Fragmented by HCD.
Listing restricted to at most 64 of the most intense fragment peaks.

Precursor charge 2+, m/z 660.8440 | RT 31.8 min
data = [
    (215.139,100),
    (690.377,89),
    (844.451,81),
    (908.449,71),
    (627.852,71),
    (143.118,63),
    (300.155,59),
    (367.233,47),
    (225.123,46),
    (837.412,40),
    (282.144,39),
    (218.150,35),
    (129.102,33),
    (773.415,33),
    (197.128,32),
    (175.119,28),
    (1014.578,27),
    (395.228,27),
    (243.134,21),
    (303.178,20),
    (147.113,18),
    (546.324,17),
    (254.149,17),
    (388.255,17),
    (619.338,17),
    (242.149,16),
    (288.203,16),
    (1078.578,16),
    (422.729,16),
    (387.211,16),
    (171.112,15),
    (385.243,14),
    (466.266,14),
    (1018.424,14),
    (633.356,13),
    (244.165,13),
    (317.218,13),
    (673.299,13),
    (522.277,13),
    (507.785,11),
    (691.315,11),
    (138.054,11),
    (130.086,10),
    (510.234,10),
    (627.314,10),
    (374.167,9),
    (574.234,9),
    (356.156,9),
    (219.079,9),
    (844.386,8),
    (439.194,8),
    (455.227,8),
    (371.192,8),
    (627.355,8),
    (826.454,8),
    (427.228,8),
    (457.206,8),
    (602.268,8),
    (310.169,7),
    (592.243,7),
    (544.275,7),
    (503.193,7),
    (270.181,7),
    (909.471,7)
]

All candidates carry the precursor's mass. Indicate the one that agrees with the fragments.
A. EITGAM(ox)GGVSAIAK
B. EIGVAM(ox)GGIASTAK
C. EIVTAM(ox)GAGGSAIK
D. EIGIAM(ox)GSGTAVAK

D: EIGIAM(ox)GSGTAVAK.

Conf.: 99%
Fragment matches:
147.113: y1
218.150: y2
317.218: y3
388.255: y4
546.324: y6
633.356: y7
690.377: y8
837.412: y9
908.449: y10
243.134: b2
300.155: b3
129.102: y1-H2O
130.086: y1-NH3
773.415: y9-CH4SO
844.451: y10-CH4SO
225.123: b2-H2O
282.144: b3-H2O
395.228: b4-H2O
466.266: b5-H2O
215.139: a2
143.118: IG-CO internal
171.112: IG internal
219.079: AM(ox) internal
242.149: GIA internal